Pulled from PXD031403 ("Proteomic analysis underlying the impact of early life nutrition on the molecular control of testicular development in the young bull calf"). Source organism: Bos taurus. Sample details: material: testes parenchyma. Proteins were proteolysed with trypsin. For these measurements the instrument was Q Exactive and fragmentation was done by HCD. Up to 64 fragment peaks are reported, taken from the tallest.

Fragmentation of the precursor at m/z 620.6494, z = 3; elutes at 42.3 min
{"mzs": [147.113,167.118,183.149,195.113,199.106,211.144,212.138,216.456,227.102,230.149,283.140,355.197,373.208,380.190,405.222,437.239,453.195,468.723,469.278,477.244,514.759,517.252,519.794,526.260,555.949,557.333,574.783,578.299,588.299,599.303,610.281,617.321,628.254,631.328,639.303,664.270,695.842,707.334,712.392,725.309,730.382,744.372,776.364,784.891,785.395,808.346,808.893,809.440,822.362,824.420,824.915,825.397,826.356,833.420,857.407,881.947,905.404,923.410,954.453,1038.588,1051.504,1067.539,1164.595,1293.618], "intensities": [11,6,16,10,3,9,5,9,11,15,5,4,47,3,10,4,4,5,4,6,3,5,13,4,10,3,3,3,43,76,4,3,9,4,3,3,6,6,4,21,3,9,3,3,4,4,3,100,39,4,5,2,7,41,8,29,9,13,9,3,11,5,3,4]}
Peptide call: PPPGQTEDTKPIPEPEK
Conf.: 99%
Molecular formula: C82H130N20O29 | Calculated monoisotopic mass: 1858.9313 Da | Precursor mass error: -2.6 ppm | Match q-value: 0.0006 | Protein match: Hypoxia up-regulated protein 1 (HYOU1, A0A3Q1MJM1) | Peptide ends: one end was not made by the enzyme | Order taken from the database: G4-Q5, P13-E14, P15-E16
Peak identities: {"147.113": "y1", "167.118": "a2", "183.149": "internal PI-CO", "195.113": "b2", "199.106": "internal PE-CO", "211.144": "internal PI", "212.138": "internal TK-H2O", "227.102": "internal PE", "230.149": "internal TK", "283.140": "internal PGQ", "355.197": "y3-H2O", "373.208": "y3", "380.190": "internal PPGQ", "405.222": "y7(2+)", "437.239": "internal PIPE", "453.195": "internal PEPE", "477.244": "b5", "517.252": "b10-H2O(2+)", "519.794": "y9(2+)", "526.260": "b10(2+)", "555.949": "y15(3+)", "574.783": "b11(2+)", "578.299": "b6", "588.299": "y16(3+)", "599.303": "y5", "610.281": "internal PPGQTE", "628.254": "internal PGQTED", "631.328": "b12(2+)", "707.334": "b7", "712.392": "y6", "744.372": "b14(2+)", "784.891": "y14(2+)", "785.395": "y14(2+) iso1", "809.440": "y7", "822.362": "b8", "824.420": "y15-H2O(2+)", "824.915": "y15-NH3(2+)", "833.420": "y15(2+)", "881.947": "y16(2+)", "905.404": "b9-H2O", "923.410": "b9", "1038.588": "y9", "1051.504": "b10"}